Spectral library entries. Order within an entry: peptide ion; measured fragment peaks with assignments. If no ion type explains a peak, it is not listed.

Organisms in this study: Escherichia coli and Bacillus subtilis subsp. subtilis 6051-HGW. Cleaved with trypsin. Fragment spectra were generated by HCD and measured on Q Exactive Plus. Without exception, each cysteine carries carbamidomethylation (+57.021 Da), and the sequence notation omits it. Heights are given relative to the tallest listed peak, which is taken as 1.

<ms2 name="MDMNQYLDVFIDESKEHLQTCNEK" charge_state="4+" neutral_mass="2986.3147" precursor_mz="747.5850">
<mz_values>219.080 229.064 243.109 246.089 247.075 361.119 390.200 392.184 406.173 620.219 626.629 651.279 659.650 687.331 742.843 751.853 779.335 809.363 865.904 892.433 939.440 988.980 989.476 1011.386 1029.485 1046.493 1103.022 1110.466 1158.521 1176.048 1184.563</mz_values>
<intensity_values>0.34 0.07 0.27 0.08 0.73 0.08 0.08 0.08 0.20 0.21 0.11 0.20 0.07 0.10 0.10 0.21 0.34 1.00 0.66 0.07 0.87 0.23 0.38 0.18 0.26 0.47 0.31 0.07 0.08 0.08 0.24</intensity_values>
<assignment>"a2" "b2-H2O" "internal NQ" "internal MN" "b2" "internal DMN" "y3" "internal YLD" "internal NQY" "b5" "y15+++" "y5" "y16+++" "y11++" "y12-H2O++" "y12++" "y6" "y13++" "y14++" "y7" "y15++" "y16++" "y16++ M+1" "b8" "y8" "y17++" "y18++" "b9" "y9" "y19-NH3++" "y19++"</assignment>
</ms2>
Probability correct: 99%

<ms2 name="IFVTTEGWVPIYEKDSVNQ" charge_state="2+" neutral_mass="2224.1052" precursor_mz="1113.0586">
<mz_values>233.164 261.120 261.161 673.352 690.345 746.373 819.382 916.459 934.465 982.445 1033.541 1175.567 1192.582 1291.654 1534.745 1865.879</mz_values>
<intensity_values>0.17 0.05 0.26 0.06 0.10 0.06 0.06 0.11 0.09 0.10 0.08 0.20 1.00 0.25 0.11 0.08</intensity_values>
<assignment>"a2" "y2" "b2" "b6-H2O" "y6" "internal PIYEKD" "y7" "b8-H2O" "b8" "y8" "b9" "y10-NH3" "y10" "y11" "y13" "y16"</assignment>
</ms2>
Probability correct: 99%